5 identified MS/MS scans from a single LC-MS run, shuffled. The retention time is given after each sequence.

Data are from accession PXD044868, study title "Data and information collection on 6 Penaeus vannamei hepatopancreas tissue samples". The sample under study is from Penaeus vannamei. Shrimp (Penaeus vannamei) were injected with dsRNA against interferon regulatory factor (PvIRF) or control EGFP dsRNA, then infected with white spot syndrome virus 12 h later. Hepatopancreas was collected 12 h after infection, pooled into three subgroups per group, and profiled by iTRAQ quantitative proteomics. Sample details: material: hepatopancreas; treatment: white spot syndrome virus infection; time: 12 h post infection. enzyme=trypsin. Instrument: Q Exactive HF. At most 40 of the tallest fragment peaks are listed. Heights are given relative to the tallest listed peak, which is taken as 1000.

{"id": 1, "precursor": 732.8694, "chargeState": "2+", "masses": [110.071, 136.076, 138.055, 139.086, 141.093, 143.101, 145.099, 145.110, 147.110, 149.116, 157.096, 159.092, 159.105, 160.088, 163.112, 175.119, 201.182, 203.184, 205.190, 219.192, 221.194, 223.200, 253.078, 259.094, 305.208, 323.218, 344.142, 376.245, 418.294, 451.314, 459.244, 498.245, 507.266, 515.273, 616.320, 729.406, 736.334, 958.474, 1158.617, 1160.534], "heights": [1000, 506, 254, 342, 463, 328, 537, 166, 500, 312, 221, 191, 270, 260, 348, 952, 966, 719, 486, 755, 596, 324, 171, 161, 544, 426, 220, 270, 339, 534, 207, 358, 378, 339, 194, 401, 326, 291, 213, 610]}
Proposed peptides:
  [iTRAQ8plex]-SDNDITPGWR (99%)
Fragment matches:
| m/z | ion |
|---|---|
| 159.092 | immonium W |
| 175.119 | y1 |
| 498.245 | y4-NH3 |
| 515.273 | y4 |
| 616.320 | y5 |
| 729.406 | y6 |
| 958.474 | y8 |
tR = 31.3 min

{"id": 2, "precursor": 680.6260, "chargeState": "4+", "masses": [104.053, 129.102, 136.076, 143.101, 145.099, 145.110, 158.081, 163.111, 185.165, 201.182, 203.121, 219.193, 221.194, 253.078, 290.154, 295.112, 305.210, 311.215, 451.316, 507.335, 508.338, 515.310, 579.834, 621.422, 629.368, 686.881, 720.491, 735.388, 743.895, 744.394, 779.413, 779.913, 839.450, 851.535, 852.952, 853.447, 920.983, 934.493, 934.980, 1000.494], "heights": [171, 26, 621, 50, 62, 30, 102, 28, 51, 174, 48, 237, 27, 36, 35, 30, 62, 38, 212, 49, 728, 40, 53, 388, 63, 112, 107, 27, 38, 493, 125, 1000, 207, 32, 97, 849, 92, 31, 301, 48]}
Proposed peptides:
  [iTRAQ8plex]-K[iTRAQ8plex]YEEVDDAFYMVIGK[iTRAQ8plex] (99%)
Fragment matches:
| m/z | ion |
|---|---|
| 104.053 | immonium M |
| 136.076 | immonium Y |
| 295.112 | YM internal |
| 305.210 | cleaved tag |
| 311.215 | y3 2+ |
| 451.316 | y1 |
| 508.338 | y2 |
| 515.310 | b3 2+ |
| 579.834 | b4 2+ |
| 621.422 | y3 |
| 629.368 | b5 2+ |
| 686.881 | b6 2+ |
| 720.491 | y4 |
| 735.388 | b7-H2O 2+ |
| 744.394 | b7 2+ |
| 779.913 | b8 2+ |
| 851.535 | y5 |
| 853.447 | b9 2+ |
| 934.980 | b10 2+ |
| 1000.494 | b11 2+ |
tR = 53.3 min

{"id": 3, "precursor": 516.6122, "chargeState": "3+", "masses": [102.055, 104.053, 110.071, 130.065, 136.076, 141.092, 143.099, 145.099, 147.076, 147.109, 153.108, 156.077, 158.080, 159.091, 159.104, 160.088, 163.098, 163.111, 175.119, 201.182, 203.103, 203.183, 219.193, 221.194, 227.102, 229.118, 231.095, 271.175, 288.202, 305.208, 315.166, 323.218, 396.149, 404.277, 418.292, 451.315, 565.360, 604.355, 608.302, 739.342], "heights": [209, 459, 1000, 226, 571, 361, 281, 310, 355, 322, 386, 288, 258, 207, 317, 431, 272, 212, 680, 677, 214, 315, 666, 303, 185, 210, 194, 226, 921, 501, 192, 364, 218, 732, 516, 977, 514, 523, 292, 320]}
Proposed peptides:
  EHEVIMMINK[iTRAQ8plex] (99%)
Fragment matches:
| m/z | ion |
|---|---|
| 102.055 | a1 |
| 104.053 | immonium M |
| 110.071 | immonium H |
| 396.149 | b3 |
| 451.315 | y1 |
| 565.360 | y2 |
| 608.302 | b5 |
| 739.342 | b6 |
tR = 35.6 min

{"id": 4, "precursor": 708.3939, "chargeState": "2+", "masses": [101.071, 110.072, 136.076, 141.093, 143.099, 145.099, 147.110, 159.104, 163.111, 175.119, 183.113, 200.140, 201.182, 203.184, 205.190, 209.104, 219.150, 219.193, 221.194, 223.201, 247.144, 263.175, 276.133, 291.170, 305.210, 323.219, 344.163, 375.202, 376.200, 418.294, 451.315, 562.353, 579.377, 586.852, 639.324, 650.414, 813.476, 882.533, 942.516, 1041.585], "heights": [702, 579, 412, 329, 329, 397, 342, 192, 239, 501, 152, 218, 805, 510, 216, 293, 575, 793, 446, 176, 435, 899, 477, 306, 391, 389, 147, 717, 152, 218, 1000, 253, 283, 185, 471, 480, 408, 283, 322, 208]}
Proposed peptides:
  VFQVEYAQK[iTRAQ8plex] (99%)
Fragment matches:
| m/z | ion |
|---|---|
| 101.071 | immonium Q |
| 136.076 | immonium Y |
| 219.150 | a2 |
| 247.144 | b2 |
| 305.210 | cleaved tag |
| 375.202 | b3 |
| 451.315 | y1 |
| 562.353 | y2-NH3 |
| 579.377 | y2 |
| 650.414 | y3 |
| 813.476 | y4 |
| 942.516 | y5 |
| 1041.585 | y6 |
tR = 32.6 min

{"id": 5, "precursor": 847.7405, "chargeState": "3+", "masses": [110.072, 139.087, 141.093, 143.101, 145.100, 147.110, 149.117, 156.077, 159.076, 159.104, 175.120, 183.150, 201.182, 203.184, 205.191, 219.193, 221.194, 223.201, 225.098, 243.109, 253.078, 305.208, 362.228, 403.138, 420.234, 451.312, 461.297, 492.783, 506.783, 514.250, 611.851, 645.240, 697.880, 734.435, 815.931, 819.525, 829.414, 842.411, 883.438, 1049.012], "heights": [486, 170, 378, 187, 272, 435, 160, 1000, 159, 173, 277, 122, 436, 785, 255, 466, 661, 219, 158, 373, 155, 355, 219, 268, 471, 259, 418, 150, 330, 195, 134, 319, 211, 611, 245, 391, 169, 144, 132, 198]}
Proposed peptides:
  [iTRAQ8plex]-DC[Carbamidomethyl]K[iTRAQ8plex]PIGDC[Carbamidomethyl]QTLGGQC[Carbamidomethyl]SH (99%)
Fragment matches:
| m/z | ion |
|---|---|
| 110.072 | immonium H |
| 156.077 | y1 |
| 225.098 | y2-H2O |
| 243.109 | y2 |
| 403.138 | y3 |
| 420.234 | b1 |
| 506.783 | b3 2+ |
| 611.851 | b5 2+ |
| 645.240 | y6 |
| 697.880 | b7 2+ |
| 883.438 | b10-H2O 2+ |
tR = 25.6 min